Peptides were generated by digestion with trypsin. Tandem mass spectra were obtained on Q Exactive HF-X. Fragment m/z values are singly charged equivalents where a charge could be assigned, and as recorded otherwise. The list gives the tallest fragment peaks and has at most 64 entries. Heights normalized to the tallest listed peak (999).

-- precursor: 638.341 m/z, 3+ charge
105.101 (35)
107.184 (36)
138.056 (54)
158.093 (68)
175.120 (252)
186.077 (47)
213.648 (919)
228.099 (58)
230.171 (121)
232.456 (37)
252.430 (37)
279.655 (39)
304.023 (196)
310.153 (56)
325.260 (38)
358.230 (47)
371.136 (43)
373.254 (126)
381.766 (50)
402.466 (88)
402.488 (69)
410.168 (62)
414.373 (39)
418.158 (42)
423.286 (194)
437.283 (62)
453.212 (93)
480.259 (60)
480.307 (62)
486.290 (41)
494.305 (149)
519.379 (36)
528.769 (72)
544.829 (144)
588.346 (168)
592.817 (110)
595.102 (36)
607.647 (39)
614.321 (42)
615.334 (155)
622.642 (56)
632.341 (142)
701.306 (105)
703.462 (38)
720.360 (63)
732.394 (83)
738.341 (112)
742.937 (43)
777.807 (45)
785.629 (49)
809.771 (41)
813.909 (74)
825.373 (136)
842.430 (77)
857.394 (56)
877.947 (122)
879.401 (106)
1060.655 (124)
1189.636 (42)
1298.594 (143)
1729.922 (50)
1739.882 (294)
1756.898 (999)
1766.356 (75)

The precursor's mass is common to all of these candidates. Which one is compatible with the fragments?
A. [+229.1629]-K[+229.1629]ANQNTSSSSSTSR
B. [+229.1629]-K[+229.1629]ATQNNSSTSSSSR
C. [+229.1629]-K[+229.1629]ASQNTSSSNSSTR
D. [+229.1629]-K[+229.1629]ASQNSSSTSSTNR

Answer: C ([+229.1629]-K[+229.1629]ASQNTSSSNSSTR). Matching the b and y ions to the spectrum gives 2 for A, 1 for B, 9 for C and 4 for D.

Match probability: 0.99
Ions assigned: 175.12 is y1, 738.34 is y7, 825.37 is y8, 373.25 is b3^2, 437.28 is b4^2, 494.31 is b5^2, 544.83 is b6^2, 588.35 is b7^2, 732.39 is b10^2, 158.09 is y1-NH3, 632.34 is p-H2O^3, 230.17 is cleaved tag